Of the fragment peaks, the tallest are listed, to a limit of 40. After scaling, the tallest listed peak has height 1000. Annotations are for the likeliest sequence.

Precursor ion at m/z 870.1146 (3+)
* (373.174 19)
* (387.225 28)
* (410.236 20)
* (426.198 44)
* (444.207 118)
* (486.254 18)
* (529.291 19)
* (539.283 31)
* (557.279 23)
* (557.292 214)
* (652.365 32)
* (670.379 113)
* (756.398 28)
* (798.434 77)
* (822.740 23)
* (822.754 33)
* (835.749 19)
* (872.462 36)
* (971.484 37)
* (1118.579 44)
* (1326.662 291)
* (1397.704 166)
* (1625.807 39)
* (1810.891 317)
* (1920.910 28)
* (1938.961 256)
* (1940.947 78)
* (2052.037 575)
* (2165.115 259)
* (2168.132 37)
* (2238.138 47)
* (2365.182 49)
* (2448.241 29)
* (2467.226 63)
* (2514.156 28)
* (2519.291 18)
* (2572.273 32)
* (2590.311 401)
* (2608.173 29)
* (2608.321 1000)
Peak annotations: 872.462 is y(7) | 1326.662 is y(11) | 1397.704 is y(12) | 1625.807 is y(14) | 1810.891 is y(16) | 1938.961 is y(17) | 2052.037 is y(18) | 2165.115 is y(19) | 1118.579 is y(20)++ | 2365.182 is y(21) | 822.754 is y(22)+++ | 373.174 is b(4) | 444.207 is b(5) | 557.292 is b(6) | 670.379 is b(7) | 798.434 is b(8) | 2448.241 is y(22)-H2O | 2519.291 is y(23)-H2O | 426.198 is b(5)-H2O | 539.283 is b(6)-H2O | 652.365 is b(7)-H2O | 2608.321 is p
Candidates:
- AATEAILQANDIAPGHYPITWEAR 90%
PTMs: none
Cleavages seen: 11 of 23
Observed mass: 2607.322 Da
Stretches of unproven order: A9-N10, D11-I12, P14-Y17, P18-R24

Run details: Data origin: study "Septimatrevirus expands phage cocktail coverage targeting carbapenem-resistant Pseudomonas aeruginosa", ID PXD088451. Proteins extracted in SDT buffer at 95°C, FASP digestion with trypsin, peptides extracted with formic acid/acetonitrile into PEG-preloaded vials; nanoLC (RSLC, 2-column, 108 min) DDA on timsTOF HT. Peptides were produced with trypsin as the protease. Instrument for these spectra: timsTOF HT.